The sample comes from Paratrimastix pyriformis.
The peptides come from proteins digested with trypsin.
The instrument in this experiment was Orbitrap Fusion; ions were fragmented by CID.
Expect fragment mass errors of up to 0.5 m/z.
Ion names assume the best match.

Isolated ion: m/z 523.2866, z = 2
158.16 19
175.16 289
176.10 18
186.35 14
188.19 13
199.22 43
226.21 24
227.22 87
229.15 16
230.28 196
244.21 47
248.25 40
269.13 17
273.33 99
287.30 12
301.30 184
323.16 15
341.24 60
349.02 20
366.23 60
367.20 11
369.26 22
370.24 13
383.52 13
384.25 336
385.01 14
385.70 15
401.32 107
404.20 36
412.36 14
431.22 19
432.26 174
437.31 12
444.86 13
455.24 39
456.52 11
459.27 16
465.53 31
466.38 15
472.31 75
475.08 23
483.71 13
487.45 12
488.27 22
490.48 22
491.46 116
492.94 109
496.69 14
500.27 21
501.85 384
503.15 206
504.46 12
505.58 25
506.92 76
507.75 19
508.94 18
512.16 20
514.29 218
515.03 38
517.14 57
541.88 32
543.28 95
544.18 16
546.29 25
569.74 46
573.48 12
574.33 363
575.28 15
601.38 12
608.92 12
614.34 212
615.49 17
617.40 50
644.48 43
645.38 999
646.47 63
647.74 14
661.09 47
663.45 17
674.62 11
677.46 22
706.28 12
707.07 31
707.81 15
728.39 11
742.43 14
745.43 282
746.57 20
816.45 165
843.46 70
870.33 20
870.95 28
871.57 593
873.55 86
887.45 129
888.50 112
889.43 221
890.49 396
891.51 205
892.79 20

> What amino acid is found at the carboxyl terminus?
Arginine, R.

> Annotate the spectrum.
| m/z | ion |
|---|---|
| 175.16 | y1 |
| 273.33 | a1 |
| 301.30 | b1 |
| 384.25 | y3-NH3 |
| 401.32 | y3 |
| 404.20 | a2 |
| 432.26 | b2 |
| 455.24 | y4-NH3 |
| 472.31 | y4 |
| 514.29 | prec-H2O²⁺ |
| 543.28 | y5 |
| 544.18 | y5 isotope |
| 574.33 | b4 |
| 575.28 | b4 isotope |
| 614.34 | y6 |
| 615.49 | y6 isotope |
| 617.40 | a5 |
| 645.38 | b5 |
| 646.47 | b5 isotope |
| 745.43 | y7 |
| 746.57 | y7 isotope |
| 843.46 | a7 |
| 871.57 | b7 |

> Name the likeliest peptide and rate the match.
[TMT6plex]-AMAAAPER
Match confidence: confident, 99%

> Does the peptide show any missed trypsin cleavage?
No missed sites.

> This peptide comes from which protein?
97 kDa heat shock protein (PAPYR_1497, A0ABQ8UTH8), residues 808 to 815.

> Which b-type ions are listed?
b1, b2, b4, b5 and b7.

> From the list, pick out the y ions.
y1, y3, y4, y5, y6 and y7.